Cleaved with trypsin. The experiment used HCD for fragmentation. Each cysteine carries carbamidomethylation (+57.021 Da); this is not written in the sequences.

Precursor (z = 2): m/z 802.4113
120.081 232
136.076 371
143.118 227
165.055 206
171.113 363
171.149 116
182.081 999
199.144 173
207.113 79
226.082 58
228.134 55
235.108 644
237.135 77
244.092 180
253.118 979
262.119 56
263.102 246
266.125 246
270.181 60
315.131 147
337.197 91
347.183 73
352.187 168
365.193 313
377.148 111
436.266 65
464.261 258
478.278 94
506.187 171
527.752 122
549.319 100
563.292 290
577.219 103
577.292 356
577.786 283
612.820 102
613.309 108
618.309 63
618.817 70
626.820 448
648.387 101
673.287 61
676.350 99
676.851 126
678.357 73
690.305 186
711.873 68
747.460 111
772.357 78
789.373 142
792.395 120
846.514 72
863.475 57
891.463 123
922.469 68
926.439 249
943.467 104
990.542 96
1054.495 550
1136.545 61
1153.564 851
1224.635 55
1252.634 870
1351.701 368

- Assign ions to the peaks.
  182.081 [y1 +Y]; 253.118 [y2 +A]; 352.187 [y3 +V]; 263.102 [b2 +DF]; 377.148 [b3 +N]; 506.187 [b4 +E]; 577.219 [b5 +A]; 690.305 [b6 +L]; 789.373 [b7 +V]; 926.439 [b8 +H]; 1054.495 [b9 +Q]; 527.752 [b9²⁺]; 1153.564 [b10 +V]; 1252.634 [b11 +V]; 626.820 [b11²⁺]; 1351.701 [b12 +V]; 676.350 [b12²⁺]; 711.873 [b13²⁺ +A]; 673.287 [b6-NH3]; 772.357 [b7-NH3]; 1136.545 [b10-NH3]; 618.309 [b11-NH3²⁺]; 235.108 [a2]; 1224.635 [a11]; 143.118 [int VA-CO]; 171.113 [int VA]; 171.149 [int VV-CO]; 199.144 [int VV]; 226.082 [int NE-H2O]; 228.134 [int QV]; 237.135 [int VH]; 244.092 [int NE]; 262.119 [int FN]; 266.125 [int HQ]; 270.181 [int VVA]; 315.131 [int NEA]; 365.193 [int VHQ]; 464.261 [int VHQV]; 478.278 [int LVHQ]; 120.081 [immonium F]; 136.076 [immonium Y]; 676.851 [b12²⁺+i]

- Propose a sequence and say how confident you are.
  DFNEALVHQVVVAY
ID confidence: secure
Not ruled out: none found